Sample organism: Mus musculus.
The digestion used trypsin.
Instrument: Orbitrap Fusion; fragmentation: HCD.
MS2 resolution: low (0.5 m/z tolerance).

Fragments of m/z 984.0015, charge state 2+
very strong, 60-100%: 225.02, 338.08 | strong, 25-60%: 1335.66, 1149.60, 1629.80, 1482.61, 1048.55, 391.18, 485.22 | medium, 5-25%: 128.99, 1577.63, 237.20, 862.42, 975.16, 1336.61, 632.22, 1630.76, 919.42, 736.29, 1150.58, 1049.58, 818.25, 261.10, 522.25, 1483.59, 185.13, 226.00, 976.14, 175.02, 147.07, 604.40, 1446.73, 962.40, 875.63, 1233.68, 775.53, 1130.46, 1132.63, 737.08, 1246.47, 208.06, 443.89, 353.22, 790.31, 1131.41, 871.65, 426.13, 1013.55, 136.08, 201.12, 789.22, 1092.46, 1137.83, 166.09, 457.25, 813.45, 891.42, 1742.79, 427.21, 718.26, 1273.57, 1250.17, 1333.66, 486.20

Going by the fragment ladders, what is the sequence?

Precursor: m/z 984.0015; charge: 2+; neutral mass: 1965.988 Da.

y series | from C-terminus | start H2O + H+ (19.018):
y1 147.07: +128.05 = K/Q
y? 604.40: +457.33 = residues not identified by this step
y? 718.26: +113.86 = N
y? 775.53: +57.27 = G
y? 862.42: +86.89 = S
y? 1048.55: +186.13 = W
y? 1149.60: +101.05 = T
y? 1335.66: +186.06 = W
y? 1482.61: +146.95 = F
y? 1629.80: +147.19 = F
y? 1742.79: +112.99 = L/I
What remains between the final y ion and the whole peptide (MH+)? 224.21 = a mass that would fit H + S

Reading the b ions from the N-terminus, with a proton (1.007) as the start:
b2 225.02: +224.01 = a mass that would fit H + S
b3 338.08: +113.06 = L/I
b4 485.22: +147.14 = F
b5 632.22: +147.00 = F
b6 818.25: +186.03 = W
b7 919.42: +101.17 = T

Together the steps give (224.01 Da)LFFWTWSGN(457.33 Da)(K/Q), with each open stretch written as its mass. L = Leu or Ile.

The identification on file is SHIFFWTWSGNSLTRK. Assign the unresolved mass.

Gap 224.01 -> SH (224.091)
Gap 457.33 -> SLTR (457.265)
Whole peptide: calculated 1965.985 Da, measured 1965.988.

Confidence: very strong, 99%
Identified fragments: y1 = 147.07, y5 = 604.40, y6 = 718.26, y7 = 775.53, y8 = 862.42, y9 = 1048.55, y10 = 1149.60, y11 = 1335.66, y12 = 1482.61, y13 = 1629.80, y14 = 1742.79, b2 = 225.02, b3 = 338.08, b4 = 485.22, b5 = 632.22, b6 = 818.25, b7 = 919.42, y1-H2O = 128.99, b2-NH3 = 208.06, a4 = 457.25, a6 = 790.31, a7 = 891.42, prec-H2O^2+ = 975.16, b4 iso1 = 486.20, y9 iso1 = 1049.58, y10 iso1 = 1150.58, y11 iso1 = 1336.61, y12 iso1 = 1483.59, y13 iso1 = 1630.76